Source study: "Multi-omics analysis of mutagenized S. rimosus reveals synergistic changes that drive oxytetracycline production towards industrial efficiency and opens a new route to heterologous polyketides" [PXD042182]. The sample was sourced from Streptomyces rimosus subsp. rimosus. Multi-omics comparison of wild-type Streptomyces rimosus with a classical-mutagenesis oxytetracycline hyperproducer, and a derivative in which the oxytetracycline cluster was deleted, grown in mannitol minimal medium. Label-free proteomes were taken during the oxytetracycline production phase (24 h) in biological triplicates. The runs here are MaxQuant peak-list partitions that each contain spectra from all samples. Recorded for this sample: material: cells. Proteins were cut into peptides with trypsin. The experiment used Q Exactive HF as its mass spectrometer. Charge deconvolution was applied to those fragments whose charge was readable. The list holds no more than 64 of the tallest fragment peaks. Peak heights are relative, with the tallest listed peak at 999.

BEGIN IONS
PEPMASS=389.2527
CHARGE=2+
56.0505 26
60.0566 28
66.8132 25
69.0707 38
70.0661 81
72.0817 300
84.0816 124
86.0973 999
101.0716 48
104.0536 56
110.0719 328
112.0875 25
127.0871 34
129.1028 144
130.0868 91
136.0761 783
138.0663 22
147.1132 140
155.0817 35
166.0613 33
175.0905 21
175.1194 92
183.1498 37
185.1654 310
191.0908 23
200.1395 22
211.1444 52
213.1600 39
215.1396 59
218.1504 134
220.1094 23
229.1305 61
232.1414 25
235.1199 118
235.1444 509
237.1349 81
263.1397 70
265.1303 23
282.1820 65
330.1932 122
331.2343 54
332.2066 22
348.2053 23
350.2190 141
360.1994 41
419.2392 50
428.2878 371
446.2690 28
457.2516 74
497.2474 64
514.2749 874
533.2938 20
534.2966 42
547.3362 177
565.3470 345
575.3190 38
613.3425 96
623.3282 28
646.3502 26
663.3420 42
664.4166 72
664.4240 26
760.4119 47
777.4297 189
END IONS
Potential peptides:
1. IVHPLAK - 99%
Modifications: none
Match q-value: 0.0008
Protein: Demethylspheroidene O-methyltransferase (crtF1, A0ABY3YU44)
Location: 56-62
Taxon: Streptomyces rimosus
Precursor neutral mass: 776.491 Da
Peak assignments: imm. L/I = 86.10 | y4 = 428.29 | y5 = 565.35 | imm. H = 110.07 | a2 = 185.17 | imm. V = 72.08 | y1-H2O = 129.10 | b3 = 350.22 | y1 = 147.11 | y2 = 218.15 | imm. K-NH3 = 84.08 | HP internal = 235.12 | y1-NH3 = 130.09 | VH internal = 237.13 | imm. P = 70.07 | y6 = 664.42 | PLA internal = 282.18 | y3 = 331.23 | PL internal = 211.14 | HPLA internal = 419.24 | b2 = 213.16 | PL-CO internal = 183.15 | HPL internal = 348.21 | b3-H2O = 332.21 | y2-H2O = 200.14